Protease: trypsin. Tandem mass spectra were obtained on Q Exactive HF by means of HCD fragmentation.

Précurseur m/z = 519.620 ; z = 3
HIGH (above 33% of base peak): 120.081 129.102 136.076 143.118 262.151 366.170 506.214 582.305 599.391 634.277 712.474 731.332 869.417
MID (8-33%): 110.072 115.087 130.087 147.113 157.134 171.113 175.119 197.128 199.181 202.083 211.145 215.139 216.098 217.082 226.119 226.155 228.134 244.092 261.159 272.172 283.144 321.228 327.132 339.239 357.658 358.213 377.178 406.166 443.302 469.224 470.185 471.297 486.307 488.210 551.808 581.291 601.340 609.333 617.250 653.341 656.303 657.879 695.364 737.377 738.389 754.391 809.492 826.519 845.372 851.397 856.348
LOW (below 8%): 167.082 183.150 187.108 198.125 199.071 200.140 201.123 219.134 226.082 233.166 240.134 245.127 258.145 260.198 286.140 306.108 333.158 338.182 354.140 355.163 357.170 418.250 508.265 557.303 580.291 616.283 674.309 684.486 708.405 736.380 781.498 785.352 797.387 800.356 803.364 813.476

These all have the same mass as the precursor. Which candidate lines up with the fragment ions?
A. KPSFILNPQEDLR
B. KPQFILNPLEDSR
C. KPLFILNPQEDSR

Answer C: KPLFILNPQEDSR. Compare the matched b and y ions: 2 for A, 5 for B and 13 for C.

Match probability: 99%
Matched peaks: 175.119 -> y1, 262.151 -> y2, 377.178 -> y3, 634.277 -> y5, 731.332 -> y6, 366.170 -> y6^2, 845.372 -> y7, 226.155 -> b2, 339.239 -> b3, 486.307 -> b4, 599.391 -> b5, 712.474 -> b6, 826.519 -> b7, 245.127 -> y2-NH3, 488.210 -> y4-H2O, 617.250 -> y5-NH3, 357.658 -> y6-NH3^2, 321.228 -> b3-H2O, 809.492 -> b7-NH3, 183.150 -> internal PL-CO, 198.125 -> internal PQ-CO, 200.140 -> internal LN-CO, 211.145 -> internal PL, 226.119 -> internal PQ, 228.134 -> internal LN, 233.166 -> internal LF-CO, 261.159 -> internal LF, 355.163 -> internal PQE, 358.213 -> internal PLF, 470.185 -> internal PQED, 471.297 -> internal PLFI, 120.081 -> imm. F